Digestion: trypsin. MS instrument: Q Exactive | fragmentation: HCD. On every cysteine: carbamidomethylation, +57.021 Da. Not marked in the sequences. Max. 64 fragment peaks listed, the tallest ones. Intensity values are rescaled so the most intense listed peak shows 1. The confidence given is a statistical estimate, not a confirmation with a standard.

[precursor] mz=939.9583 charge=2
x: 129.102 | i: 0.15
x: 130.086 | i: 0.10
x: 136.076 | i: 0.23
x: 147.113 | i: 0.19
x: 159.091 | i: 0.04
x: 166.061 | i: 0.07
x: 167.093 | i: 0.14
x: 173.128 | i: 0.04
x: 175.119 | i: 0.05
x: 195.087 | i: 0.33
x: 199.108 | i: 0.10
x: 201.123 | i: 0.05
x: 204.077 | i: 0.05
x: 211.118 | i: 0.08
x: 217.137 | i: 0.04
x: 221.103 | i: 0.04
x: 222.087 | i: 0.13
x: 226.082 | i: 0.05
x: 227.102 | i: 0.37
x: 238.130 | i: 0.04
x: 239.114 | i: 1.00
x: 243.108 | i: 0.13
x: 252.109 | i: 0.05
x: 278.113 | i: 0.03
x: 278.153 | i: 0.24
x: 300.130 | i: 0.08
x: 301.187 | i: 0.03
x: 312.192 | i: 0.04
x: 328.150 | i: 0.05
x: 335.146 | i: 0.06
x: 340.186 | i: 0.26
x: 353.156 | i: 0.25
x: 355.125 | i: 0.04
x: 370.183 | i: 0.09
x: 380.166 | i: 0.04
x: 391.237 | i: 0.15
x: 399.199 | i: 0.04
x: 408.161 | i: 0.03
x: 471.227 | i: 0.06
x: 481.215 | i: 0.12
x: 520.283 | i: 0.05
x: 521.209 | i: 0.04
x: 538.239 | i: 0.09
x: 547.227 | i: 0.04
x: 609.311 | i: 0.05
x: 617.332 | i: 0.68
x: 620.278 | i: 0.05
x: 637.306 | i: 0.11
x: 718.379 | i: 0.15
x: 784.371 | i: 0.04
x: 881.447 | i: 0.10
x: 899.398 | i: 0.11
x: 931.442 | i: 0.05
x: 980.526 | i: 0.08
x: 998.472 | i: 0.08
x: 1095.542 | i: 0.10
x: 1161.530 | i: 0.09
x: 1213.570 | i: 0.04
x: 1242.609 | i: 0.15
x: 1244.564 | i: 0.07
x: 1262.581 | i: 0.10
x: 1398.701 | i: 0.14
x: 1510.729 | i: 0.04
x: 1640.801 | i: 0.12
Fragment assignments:
  239.114 b2
  617.332 y5
  227.102 int PE
  340.186 int PEI
  353.156 b3
  278.153 y2
  136.076 Y immonium
  147.113 y1
  391.237 y3
  718.379 y6
  129.102 y1-H2O
  1242.609 y10
  1398.701 y12
  243.108 int NQ
  481.215 b4
  1640.801 y14
  899.398 b8
  637.306 b6
  130.086 y1-NH3
  199.108 int TP
  881.447 y7
  1095.542 y9
  1262.581 b11
  538.239 b5
  1161.530 b10
  300.130 int NQG
  998.472 b9
  211.118 a2
  1244.564 b11-H2O
  471.227 int PEIM
  335.146 b3-H2O
  620.278 b6-NH3
  328.150 int TPE
  609.311 a6
  252.109 int HN
  931.442 prec-NH3²⁺
  520.283 y4
  221.103 b2-H2O
  784.371 b7
  399.199 int NQGV
  521.209 b5-NH3
  380.166 int HNQ
Rank 1: THNQGVFDVYTPEIMK (0.99)
Chemical formula: C84H127N21O26S | Monoisotopic mass: 1877.8982 Da | Error: +2.1 ppm | Cleavages seen: 14 of 15 | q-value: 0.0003 | Neutral mass: 1877.902 Da | Order not shown by the fragments: T1-H2